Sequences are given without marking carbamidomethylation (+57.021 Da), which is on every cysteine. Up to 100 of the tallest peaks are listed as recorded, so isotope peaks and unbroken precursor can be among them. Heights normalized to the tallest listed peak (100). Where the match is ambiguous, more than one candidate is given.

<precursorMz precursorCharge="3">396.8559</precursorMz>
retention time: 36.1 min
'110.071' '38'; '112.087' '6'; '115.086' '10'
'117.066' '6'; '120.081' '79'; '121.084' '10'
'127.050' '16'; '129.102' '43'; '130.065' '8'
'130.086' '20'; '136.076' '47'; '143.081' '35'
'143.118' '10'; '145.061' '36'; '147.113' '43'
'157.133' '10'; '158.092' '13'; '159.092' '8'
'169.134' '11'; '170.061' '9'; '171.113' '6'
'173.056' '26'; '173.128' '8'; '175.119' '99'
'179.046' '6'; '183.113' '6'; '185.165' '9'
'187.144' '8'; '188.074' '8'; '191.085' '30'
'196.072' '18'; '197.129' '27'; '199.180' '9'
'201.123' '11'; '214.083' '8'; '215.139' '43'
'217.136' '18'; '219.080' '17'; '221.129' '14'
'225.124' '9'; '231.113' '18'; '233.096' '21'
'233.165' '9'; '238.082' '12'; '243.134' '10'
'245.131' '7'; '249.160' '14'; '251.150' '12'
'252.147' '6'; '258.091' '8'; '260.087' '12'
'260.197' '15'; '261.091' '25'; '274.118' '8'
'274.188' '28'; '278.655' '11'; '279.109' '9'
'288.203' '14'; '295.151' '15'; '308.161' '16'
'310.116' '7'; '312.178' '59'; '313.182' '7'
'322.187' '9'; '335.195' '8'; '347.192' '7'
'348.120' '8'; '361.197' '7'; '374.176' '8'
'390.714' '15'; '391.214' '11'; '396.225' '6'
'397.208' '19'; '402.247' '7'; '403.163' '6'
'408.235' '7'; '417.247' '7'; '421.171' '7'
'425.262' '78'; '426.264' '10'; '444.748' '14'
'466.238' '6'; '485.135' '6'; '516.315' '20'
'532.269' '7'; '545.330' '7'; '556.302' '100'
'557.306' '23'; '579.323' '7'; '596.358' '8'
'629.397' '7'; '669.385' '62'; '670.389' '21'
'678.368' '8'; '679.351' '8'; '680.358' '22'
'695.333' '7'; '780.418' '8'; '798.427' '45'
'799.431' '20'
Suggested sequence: DGSMEIMLHR
Certainty: 0.99
Mods: none | Molecular formula: C48H81N15O16S2 | Calculated mass: 1187.5427 Da | Precursor mass error: +2.7 ppm | Backbone bonds with an ion: 8 of 9 | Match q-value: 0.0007 | Order not shown by the fragments: D1-G2
Fragment ions: y4 = 556.302, y1 = 175.119, y3 = 425.262, y5 = 669.385, y2 = 312.178, y6 = 798.427, imm. H = 110.071, a2 = 145.061, b2 = 173.056, y4 M+1 = 557.306, y5 M+1 = 670.389, y6 M+1 = 799.431, y2-17 = 295.151, y6-18^2 = 390.714, y1-17 = 158.092, b3 = 260.087, y4^2 = 278.655, y6-18^2 M+1 = 391.214, y3 M+1 = 426.264, y6-18 = 780.418, internal SME = 348.120, y5^2 = 335.195, internal MEI = 374.176, y3-17 = 408.235, y2 M+1 = 313.182, imm. R-17 = 112.087

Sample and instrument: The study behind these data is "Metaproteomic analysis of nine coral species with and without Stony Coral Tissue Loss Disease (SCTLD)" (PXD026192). The sample: organism: Meandrina meandrites; material: coral nubbin (tissue with skeleton). Digestion was done with trypsin. The instrument used was Orbitrap Fusion Lumos.